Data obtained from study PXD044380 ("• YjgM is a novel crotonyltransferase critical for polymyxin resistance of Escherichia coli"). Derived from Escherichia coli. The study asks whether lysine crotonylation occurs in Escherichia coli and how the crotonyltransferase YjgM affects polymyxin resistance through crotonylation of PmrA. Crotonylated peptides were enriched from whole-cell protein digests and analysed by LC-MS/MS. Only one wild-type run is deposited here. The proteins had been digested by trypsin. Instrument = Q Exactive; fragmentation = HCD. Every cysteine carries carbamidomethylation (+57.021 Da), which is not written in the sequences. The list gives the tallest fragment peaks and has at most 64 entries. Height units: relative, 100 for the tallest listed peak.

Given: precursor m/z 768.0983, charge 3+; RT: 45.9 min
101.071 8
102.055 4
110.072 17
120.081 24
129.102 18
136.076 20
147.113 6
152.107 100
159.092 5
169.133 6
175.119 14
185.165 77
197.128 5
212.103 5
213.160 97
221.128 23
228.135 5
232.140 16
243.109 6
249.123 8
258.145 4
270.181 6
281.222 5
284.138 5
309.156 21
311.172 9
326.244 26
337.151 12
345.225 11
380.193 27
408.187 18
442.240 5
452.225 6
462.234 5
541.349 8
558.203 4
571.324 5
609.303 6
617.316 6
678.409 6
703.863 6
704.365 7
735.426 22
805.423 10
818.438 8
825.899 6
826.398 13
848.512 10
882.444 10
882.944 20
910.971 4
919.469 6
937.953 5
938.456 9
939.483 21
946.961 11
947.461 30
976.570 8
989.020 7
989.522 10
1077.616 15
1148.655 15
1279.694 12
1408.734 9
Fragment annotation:
m/z 175.12: y1 +R
m/z 232.14: y2 +G
m/z 345.23: y3 +L
m/z 541.35: y4 +K(cr)
m/z 678.41: y5 +H
m/z 735.43: y6 +G
m/z 848.51: y7 +L
m/z 976.57: y8 +Q
m/z 1077.62: y9 +T
m/z 1148.66: y10 +A
m/z 1279.69: y11 +M
m/z 1408.73: y12 +E
m/z 818.44: y15 2+ +GGL
m/z 910.97: y18 2+ +GGA
m/z 939.48: y19 2+ +G
m/z 989.02: y20 2+ +V
m/z 213.16: b2 +IV
m/z 326.24: b3 +I
m/z 185.17: a2
m/z 228.14: int(GGL)
m/z 243.11: int(GGGA)
m/z 270.18: int(IVG)
m/z 101.07: imm. Q
m/z 102.06: imm. E
m/z 110.07: imm. H
m/z 989.52: y20 2+ M+1
Sequence: IVIVGGGAGGLEMATQLGHK(cr)LGR
ID confidence: 99%
Mass error: +4.5 ppm | Intensity explained: 47% | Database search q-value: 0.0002 | Organism: Escherichia coli | Stretches of unproven order: I1-V2, G6-A8, G9-L11